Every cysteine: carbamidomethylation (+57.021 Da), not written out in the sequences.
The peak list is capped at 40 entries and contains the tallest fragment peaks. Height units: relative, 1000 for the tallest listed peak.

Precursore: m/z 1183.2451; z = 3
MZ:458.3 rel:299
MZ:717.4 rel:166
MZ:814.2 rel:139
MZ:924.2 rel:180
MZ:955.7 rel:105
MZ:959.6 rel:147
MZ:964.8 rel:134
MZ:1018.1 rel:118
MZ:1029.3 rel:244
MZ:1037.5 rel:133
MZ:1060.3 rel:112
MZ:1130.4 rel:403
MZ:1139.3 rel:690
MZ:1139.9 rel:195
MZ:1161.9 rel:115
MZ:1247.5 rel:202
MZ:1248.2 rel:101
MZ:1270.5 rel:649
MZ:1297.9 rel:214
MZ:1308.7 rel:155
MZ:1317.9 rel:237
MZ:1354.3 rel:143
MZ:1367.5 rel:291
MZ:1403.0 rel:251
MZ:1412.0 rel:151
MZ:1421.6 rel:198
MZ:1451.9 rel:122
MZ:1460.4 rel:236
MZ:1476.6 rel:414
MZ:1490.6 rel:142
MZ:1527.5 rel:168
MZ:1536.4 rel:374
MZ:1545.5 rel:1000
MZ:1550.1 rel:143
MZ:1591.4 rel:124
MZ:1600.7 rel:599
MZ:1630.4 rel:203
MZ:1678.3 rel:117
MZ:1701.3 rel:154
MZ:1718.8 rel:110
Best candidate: M[Oxidation]TVTFEDLTSEGM[Oxidation]GVAKVEGYPLFVADGLPGER
P(correct): 0.99
Runners-up: none
Modified residues: oxidation on M1 and oxidation on M13; Molecular formula: C156H243N37O53S2; Calculated mass: 3546.6898 Da; Precursor error: +6.7 ppm; Explained intensity: 84%; Bond coverage: 18 of 32; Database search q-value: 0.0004; From protein: 23S rRNA m(5)U-1939 methyltransferase (C8U37_10689, A0A2T5IMB5); Species: Trichococcus patagoniensis; Precursor neutral mass: 3546.713 Da
Peak labels:
m/z 458.3: y4
m/z 814.2: y8
m/z 1060.3: y10
m/z 717.4: y13++
m/z 1490.6: y14
m/z 1718.8: y16
m/z 924.2: y17++
m/z 959.6: y18++
m/z 1037.5: y20++
m/z 1247.5: y24++
m/z 1297.9: y25++
m/z 1412.0: y27++
m/z 1476.6: y28++
m/z 1550.1: y29++
m/z 1600.7: y30++
m/z 1630.4: b15
m/z 964.8: b18++
m/z 1029.3: b19++
m/z 1317.9: b24++
m/z 1367.5: b25++
m/z 1460.4: b27++
m/z 1545.5: b29++
m/z 1536.4: b29-H2O++
m/z 1678.3: b32-H2O++
m/z 1130.4: b21-H2O++ or y22-H2O++
m/z 1139.3: b21++ or y22++
m/z 1270.5: y12 or b11
m/z 1403.0: b26++ or y27-H2O++
m/z 1701.3: y32++ or b16

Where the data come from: Taxonomy: Trichococcus patagoniensis. Sample conditions: strain: DSM 18806T; material: cells; treatment: growth at 0 °C; extract: French press lysate, in-gel tryptic digest; fraction: gel slice b. Digest: trypsin. Run on LTQ Orbitrap, fragmented with CID. MS2 resolution: low (0.5 m/z tolerance).